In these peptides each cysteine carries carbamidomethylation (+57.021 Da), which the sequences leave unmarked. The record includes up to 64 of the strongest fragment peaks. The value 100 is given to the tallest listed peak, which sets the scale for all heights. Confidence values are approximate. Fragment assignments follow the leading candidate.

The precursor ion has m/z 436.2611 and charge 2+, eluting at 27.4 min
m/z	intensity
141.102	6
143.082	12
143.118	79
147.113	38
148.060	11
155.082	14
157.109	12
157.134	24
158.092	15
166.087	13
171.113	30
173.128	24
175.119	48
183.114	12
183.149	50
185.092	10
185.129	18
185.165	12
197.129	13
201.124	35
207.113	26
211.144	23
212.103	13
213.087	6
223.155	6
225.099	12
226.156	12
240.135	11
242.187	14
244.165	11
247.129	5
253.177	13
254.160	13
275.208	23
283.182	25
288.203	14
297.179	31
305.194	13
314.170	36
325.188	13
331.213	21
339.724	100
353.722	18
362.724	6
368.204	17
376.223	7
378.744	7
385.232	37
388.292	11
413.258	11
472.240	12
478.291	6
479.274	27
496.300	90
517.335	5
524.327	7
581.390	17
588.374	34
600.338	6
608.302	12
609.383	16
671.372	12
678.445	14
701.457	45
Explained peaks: 166.087: y1+; 376.223: y3+; 254.160: b2+; 368.204: b3+; 496.300: b4+; 297.179: b5++; 353.722: b6++; 478.291: b4-H2O+; 479.274: b4-NH3+
Rank 1: RPNKPLF (strong, 90%)
Molecular formula: C41H66N12O9
Theoretical neutral mass: 870.5076 Da
Precursor mass error: +0.1 ppm
Backbone bonds with an ion: 5 of 6
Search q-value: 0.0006
Protein match: NAD(P)H-hydrate epimerase (NAXE, A0A3Q2LNW9)
Species: Equus caballus
Peptide ends: one end was not made by the enzyme

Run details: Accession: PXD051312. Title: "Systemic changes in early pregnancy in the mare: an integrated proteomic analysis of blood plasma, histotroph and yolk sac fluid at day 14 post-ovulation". The analysed material came from Equus caballus. enzyme=trypsin. MS/MS fragmentation: HCD.